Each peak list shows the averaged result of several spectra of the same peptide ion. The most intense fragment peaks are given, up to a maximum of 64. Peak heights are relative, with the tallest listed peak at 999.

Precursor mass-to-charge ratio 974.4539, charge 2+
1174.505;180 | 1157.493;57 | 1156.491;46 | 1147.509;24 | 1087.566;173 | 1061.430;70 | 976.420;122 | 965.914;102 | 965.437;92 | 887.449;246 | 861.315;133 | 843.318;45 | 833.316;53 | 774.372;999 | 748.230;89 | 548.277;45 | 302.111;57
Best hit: WDESDDISLLPEC[+57.0215]IQK, 0.90
Matched intensity: 94%; Protein match: Alpha-copaene synthase (TPS8, Q29VN3); Position in protein: 312-327
What each peak is: 548.277 [y4] | 774.372 [y6] | 887.449 [y7] | 1087.566 [y9] | 302.111 [b2] | 748.230 [b6] | 861.315 [b7] | 1061.430 [b9] | 1174.505 [b10] | 843.318 [b7-H2O] | 1156.491 [b10-H2O] | 833.316 [a7] | 965.437 [prec-H2O^2] | 965.914 [prec-NH3^2] | 1157.493 [b10-H2O+i]

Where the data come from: Sample species: Zea mays. Fragmentation was carried out by CID.